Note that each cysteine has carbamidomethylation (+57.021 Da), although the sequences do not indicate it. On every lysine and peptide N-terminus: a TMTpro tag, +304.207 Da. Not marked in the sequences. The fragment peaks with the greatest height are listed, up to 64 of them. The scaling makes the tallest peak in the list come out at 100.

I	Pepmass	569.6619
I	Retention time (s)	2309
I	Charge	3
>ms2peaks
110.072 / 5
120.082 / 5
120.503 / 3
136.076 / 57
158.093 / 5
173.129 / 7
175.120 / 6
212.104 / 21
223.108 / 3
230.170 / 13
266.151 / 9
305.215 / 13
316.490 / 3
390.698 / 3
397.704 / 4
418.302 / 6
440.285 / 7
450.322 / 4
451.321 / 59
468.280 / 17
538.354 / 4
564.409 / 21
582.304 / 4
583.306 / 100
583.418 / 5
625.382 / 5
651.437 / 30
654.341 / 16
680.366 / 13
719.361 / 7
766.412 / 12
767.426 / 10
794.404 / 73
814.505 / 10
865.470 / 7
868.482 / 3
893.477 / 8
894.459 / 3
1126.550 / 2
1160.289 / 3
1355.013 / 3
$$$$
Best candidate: YDPNVYSIK 0.99
Molecular formula: C67[13C]14H125N13[15N]4O22
Theoretical neutral mass: 1705.9536 Da
Share of listed intensity explained: 75%
Bonds covered: 8 of 8
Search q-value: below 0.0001
Species: Mus musculus
Measured neutral mass: 1705.964 Da
Stretches of unproven order: none
Ion assignments: imm. Y 136.08; int PN 212.10; whole tag 305.22; a1 440.29; y1 451.32; b1 468.28; y2 564.41; b2 583.31; y3 651.44; b3 680.37; a4 766.41; b4 794.40; y4 814.51; b5 893.48; b7-NH3 1126.55

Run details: The sample was obtained from Mus musculus. The sample: material: medial prefrontal cortex. Proteins were proteolysed with trypsin. The spectra were recorded on Orbitrap Fusion Lumos.